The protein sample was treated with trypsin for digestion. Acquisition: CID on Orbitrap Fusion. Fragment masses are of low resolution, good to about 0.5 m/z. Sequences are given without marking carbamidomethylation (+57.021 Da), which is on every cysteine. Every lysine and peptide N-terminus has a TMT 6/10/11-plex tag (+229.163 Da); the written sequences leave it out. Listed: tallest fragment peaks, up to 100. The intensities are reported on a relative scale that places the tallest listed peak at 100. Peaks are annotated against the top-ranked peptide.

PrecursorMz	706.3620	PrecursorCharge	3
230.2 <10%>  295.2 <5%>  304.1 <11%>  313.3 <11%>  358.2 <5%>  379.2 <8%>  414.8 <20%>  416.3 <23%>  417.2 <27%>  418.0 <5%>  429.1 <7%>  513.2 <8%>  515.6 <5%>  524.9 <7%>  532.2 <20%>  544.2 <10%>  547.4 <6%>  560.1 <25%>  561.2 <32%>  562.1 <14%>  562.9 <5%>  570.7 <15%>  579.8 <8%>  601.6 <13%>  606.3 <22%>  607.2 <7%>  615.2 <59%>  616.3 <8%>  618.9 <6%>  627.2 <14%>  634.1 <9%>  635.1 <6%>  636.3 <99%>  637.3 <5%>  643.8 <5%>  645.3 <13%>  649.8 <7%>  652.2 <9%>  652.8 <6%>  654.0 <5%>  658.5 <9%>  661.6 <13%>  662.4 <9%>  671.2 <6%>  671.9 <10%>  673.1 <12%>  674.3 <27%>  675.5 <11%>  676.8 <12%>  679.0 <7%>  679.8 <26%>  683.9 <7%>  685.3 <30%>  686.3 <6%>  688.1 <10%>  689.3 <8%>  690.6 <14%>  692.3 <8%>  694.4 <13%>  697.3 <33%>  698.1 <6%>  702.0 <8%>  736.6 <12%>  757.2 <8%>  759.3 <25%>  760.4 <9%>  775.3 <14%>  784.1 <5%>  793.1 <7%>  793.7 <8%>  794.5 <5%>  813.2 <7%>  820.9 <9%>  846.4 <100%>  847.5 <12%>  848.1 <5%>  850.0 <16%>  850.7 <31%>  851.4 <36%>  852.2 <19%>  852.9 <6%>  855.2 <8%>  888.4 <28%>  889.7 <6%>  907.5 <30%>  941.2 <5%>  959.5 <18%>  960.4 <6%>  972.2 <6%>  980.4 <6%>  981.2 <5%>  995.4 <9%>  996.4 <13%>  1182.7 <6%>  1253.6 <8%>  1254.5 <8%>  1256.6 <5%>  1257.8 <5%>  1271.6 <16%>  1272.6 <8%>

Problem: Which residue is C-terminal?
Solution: Arginine, i.e. R.

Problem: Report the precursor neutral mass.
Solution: 2116.064 Da, which is the difference m/z − 1.00728 multiplied by 3.

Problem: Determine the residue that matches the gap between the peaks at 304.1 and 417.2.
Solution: It works out to 113.1, which fits leucine or isoleucine (L/I) (residue mass 113.1).

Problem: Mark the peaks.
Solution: y2 = 304.1 | y3 = 417.2 | y4 = 532.2 | y5 = 645.3 | y7 = 759.3 | y8 = 888.4 | y9 = 959.5 | y10 2+ = 544.2 | y12 = 1271.6 | y12 2+ = 636.3 | y13 2+ = 671.9 | b1 = 358.2 | b2 = 429.1 | b5 = 674.3 | b6 = 775.3 | b7 = 846.4 | b10 2+ = 579.8 | b11 2+ = 615.2 | b12 2+ = 679.8 | b16 2+ = 850.7 | b17 2+ = 907.5 | y6-NH3 = 685.3 | y12-H2O = 1253.6 | b11-H2O 2+ = 606.3 | y12-H2O 2+ or y5-H2O = 627.2 | y3 isotope = 418.0 | b5 isotope = 675.5 | y6-NH3 isotope = 686.3 | y7 isotope = 760.4 | b7 isotope = 847.5 | y9 isotope = 960.4 | y12 isotope = 1272.6

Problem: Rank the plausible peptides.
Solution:
1. QASTGTAPSQAEGGLDIER - confident